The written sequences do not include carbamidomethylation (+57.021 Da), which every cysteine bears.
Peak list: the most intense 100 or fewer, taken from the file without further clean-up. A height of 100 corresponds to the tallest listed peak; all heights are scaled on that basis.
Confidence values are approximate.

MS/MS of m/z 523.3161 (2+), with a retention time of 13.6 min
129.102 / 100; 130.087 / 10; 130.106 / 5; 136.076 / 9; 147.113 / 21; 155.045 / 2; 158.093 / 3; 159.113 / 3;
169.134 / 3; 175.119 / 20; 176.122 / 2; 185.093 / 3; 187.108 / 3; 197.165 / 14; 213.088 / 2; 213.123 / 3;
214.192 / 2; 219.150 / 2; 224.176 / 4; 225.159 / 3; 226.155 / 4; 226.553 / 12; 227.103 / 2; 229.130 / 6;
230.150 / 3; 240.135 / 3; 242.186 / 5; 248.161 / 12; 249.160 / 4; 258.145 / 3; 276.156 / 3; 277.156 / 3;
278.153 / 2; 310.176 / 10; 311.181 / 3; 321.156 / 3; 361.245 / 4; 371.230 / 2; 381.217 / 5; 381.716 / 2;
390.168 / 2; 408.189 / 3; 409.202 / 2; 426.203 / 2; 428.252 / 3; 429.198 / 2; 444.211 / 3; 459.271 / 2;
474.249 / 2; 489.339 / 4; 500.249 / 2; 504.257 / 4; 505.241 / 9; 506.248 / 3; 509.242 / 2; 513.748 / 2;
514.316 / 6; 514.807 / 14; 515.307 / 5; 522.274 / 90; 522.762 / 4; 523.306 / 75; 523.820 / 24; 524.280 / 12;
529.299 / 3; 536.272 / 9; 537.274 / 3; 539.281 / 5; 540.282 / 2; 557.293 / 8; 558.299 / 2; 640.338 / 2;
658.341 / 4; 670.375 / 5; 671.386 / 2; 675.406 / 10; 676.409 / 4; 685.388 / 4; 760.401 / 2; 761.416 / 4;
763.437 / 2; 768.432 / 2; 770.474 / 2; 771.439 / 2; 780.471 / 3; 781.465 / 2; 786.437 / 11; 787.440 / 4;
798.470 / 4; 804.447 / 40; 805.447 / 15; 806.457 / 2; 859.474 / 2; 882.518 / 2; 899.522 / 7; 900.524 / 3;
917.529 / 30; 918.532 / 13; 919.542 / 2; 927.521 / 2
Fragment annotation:
y1-H2O: 129.102
y1-NH3: 130.087
y1-H2O iso1: 130.106
y1: 147.113
a2: 214.192
b2-H2O: 224.176
b2-NH3: 225.159
y2-H2O: 230.150
int EK-H2O: 240.135
b2: 242.186
y2: 248.161
int EK: 258.145
y3: 361.245
b3: 371.230
b4: 428.252
int IEGE: 429.198
int EGEK: 444.211
y8 2+: 459.271
y4: 489.339
precursor-H2O 2+: 514.316
precursor-NH3 2+: 514.807
precursor-NH3 2+ iso1: 515.307
a5: 529.299
b5-H2O: 539.281
b5-H2O iso1: 540.282
b5: 557.293
b5 iso1: 558.299
y6: 675.406
y6 iso1: 676.409
b6: 685.388
a7: 770.474
y7-H2O: 786.437
y7-H2O iso1: 787.440
b7: 798.470
y7: 804.447
y7 iso1: 805.447
y7 iso2: 806.457
b8: 899.522
b8 iso1: 900.524
y8: 917.529
y8 iso1: 918.532
y8 iso2: 919.542
Call: KIEGEKLTK - 99%
Mods: none
Monoisotopic mass: 1044.6179 Da
Mass error: -0.3 ppm
Intensity explained: 49%
Backbone bonds with an ion: 8 of 8
Taxon: Fervidobacterium pennivorans
Observed mass: 1044.618 Da
Order taken from the database: none

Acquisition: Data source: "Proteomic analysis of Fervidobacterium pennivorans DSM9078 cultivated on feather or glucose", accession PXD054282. Sample organism: Fervidobacterium pennivorans DSM 9078. Protease for the digest: trypsin. Run on Orbitrap Exploris 480.